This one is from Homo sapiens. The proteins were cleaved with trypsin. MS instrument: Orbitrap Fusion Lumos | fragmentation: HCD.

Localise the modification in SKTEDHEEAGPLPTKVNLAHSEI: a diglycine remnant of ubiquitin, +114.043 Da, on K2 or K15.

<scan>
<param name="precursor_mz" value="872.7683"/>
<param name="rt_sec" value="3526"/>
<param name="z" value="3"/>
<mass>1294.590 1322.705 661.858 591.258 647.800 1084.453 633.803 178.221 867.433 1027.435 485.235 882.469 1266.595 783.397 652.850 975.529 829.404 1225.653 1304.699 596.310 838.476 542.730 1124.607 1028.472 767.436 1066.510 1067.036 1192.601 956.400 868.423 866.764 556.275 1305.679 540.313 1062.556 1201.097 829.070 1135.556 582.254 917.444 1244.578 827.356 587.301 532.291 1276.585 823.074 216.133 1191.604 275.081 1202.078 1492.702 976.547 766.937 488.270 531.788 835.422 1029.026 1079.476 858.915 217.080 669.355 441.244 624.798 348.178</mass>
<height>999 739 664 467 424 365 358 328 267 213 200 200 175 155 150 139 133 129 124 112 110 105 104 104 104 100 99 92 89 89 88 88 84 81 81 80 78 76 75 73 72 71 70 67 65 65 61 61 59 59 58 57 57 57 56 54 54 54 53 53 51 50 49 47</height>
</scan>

On the basis of y(11)^2 at 661.858, b(12) at 1294.590 and y(11) at 1322.705, the site that fits is K15, not K2. So it is K15: SKTEDHEEAGPLPTK[GG]VNLAHSEI.

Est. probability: 99%
Peaks accounted for: b(2) 216.133, int. SE 217.080, y(3) 348.178, int. PTK[GG] 441.244, y(4) 485.235, int. PTK[GG]V 540.313, b(10)^2 542.730, y(5) 556.275, b(11)-18^2 582.254, b(11)^2 591.258, b(12)^2 647.800, y(11)-18^2 652.850, y(11)^2 661.858, y(6) 669.355, y(13)^2 766.937, int. PTK[GG]VNL 767.436, y(7) 783.397, b(7) 827.356, b(15)-18^2 858.915, prec-18^3 866.764, y(8) 882.469, b(16)^2 917.444, b(8) 956.400, b(9) 1027.435, b(10) 1084.453, y(9) 1124.607, y(21)^2 1201.097, y(10) 1225.653, a(12) 1266.595, b(12)-18 1276.585, b(12) 1294.590, y(11)-18 1304.699, y(11)-17 1305.679, y(11) 1322.705, b(14) 1492.702